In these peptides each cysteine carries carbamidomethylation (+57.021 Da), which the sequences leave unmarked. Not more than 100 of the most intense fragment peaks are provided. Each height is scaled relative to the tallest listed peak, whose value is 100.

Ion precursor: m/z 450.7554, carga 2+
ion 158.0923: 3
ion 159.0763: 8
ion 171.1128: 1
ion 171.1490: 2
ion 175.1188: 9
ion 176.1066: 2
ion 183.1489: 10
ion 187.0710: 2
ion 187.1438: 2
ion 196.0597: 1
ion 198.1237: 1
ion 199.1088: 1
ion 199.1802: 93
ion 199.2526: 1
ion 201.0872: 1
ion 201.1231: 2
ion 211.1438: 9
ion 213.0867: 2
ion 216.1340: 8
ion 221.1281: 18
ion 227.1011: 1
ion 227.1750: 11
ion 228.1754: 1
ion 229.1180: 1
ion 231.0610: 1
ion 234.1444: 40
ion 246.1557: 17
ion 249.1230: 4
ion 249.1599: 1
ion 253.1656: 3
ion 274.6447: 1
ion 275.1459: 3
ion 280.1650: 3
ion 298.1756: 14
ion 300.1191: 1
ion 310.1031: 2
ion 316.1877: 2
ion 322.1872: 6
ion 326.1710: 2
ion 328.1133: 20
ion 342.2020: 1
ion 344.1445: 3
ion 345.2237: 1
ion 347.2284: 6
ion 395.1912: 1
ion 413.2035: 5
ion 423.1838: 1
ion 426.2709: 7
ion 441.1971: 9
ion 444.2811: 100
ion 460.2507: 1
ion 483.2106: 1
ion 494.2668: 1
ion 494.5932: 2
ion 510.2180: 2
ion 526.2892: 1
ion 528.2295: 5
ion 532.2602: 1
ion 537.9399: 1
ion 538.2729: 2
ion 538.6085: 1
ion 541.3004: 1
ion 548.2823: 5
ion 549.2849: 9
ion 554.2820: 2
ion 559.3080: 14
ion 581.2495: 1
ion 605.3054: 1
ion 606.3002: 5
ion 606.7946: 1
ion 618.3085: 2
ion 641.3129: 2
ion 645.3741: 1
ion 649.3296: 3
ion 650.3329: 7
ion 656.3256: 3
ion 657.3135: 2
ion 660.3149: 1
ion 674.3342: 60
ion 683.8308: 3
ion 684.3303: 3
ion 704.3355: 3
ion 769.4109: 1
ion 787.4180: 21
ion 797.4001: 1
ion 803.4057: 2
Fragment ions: y2 +SK at 234.1444 | y3 +L at 347.2284 | y4 +P at 444.2811 | y5 +D at 559.3080 | y6 +D at 674.3342 | y7 +I at 787.4180 | b2 +LI at 227.1750 | b3 +D at 342.2020 | b5 +DP at 554.2820 | y2-H2O at 216.1340 | y4-H2O at 426.2709 | y5-H2O at 541.3004 | y6-H2O at 656.3256 | y6-NH3 at 657.3135 | y7-H2O at 769.4109 | a2 at 199.1802 | a5 at 526.2892 | internal PL-CO at 183.1489 | internal LS at 201.1231 | internal PL at 211.1438 | internal DP at 213.0867 | internal ID at 229.1180 | internal DD at 231.0610 | internal PLS-H2O at 280.1650 | internal PLS at 298.1756 | internal DPL at 326.1710 | internal DDP at 328.1133 | internal IDD at 344.1445 | internal DPLS at 413.2035 | internal IDDP at 441.1971
Peptide: LIDDPLSK [firm, 99%]
PTMs: none
Precursor mass error: -0.2 ppm
Intensity explained: 74%
Precursor neutral mass: 899.496 Da
Order taken from the database: S7-K8

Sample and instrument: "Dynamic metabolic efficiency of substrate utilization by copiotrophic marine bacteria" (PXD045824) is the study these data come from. Species listed for the study: Alteromonas macleodii and Ruegeria pomeroyi DSS-3. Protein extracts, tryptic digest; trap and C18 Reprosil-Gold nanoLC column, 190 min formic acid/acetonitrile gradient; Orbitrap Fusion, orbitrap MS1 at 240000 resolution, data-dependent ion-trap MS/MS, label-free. Sample conditions: strain: DSS-3; material: cells; medium: acetate. The digestion used trypsin. Source instrument: Orbitrap Fusion.